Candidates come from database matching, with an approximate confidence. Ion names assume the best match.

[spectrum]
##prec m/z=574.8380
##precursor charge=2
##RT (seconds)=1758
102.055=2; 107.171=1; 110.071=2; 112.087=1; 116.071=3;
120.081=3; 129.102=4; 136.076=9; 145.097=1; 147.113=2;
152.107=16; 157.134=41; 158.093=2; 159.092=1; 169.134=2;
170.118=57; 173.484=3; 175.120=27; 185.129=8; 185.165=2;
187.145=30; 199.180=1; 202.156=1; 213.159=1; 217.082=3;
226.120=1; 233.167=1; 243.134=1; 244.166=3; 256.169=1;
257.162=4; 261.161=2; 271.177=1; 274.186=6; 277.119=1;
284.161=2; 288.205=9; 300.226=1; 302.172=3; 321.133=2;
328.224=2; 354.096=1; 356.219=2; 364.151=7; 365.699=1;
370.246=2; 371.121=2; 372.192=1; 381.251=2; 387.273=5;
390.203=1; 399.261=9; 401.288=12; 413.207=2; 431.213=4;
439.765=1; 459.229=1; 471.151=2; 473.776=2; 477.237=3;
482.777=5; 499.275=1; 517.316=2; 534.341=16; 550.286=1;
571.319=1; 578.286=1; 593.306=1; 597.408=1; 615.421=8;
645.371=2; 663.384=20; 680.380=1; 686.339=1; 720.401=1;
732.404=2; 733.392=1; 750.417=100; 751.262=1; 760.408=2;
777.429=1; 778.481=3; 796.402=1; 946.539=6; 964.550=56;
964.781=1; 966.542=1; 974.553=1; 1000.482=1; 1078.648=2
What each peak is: 750.417 = y6 | 964.550 = y7 | 157.134 = a2 | 175.120 = y1 | 663.384 = y5 | 534.341 = y4 | 399.261 = b3 | 185.129 = b2 | 364.151 = internal SEF | 274.186 = y2 | 946.539 = y7-H2O | 387.273 = y3 | 482.777 = y7^2+ | 431.213 = internal K[hydroxyisobutyryl]SE | 257.162 = y2-NH3 | 120.081 = imm F | 217.082 = internal SE | 302.172 = internal K[hydroxyisobutyryl]S | 477.237 = internal SEFL | 370.246 = y3-NH3 | 413.207 = internal K[hydroxyisobutyryl]SE-H2O | 732.404 = y6-H2O | 473.776 = y7-H2O^2+ | 102.055 = imm E | 158.093 = y1-NH3 | 328.224 = internal LK[hydroxyisobutyryl] | 517.316 = y4-NH3 | 381.251 = b3-H2O | 645.371 = y5-H2O | 284.161 = internal K[hydroxyisobutyryl]S-H2O | 185.165 = internal LV-CO | 261.161 = internal FL | 733.392 = y6-NH3 | 213.159 = internal LV | 277.119 = internal EF | 300.226 = internal LK[hydroxyisobutyryl]-CO | 974.553 = b8 | 578.286 = internal K[hydroxyisobutyryl]SEF | 233.167 = internal FL-CO | 372.192 = internal EFL-H2O | 112.087 = imm R-NH3 | 390.203 = internal EFL
Putative peptide: ALK[hydroxyisobutyryl]SEFLVR - 90%
PTMs: hydroxyisobutyrylation on K3
Formula: C53H89N13O15
Theoretical neutral mass: 1147.6601 Da
Precursor error: +1.2 ppm
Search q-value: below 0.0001
Precursor neutral mass: 1147.661 Da

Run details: The sample is from Mus musculus. Brain tissue lysed in 8 M urea, reduced, alkylated, trypsin digested; lactylpeptides enriched with pan anti-lactyllysine antibody beads; nanoLC (EASY-nLC 1000, 15 cm C18) on Q Exactive Plus, DDA top 12. The peptides result from digestion with trypsin. Fragment spectra were generated by HCD and measured on Q Exactive Plus.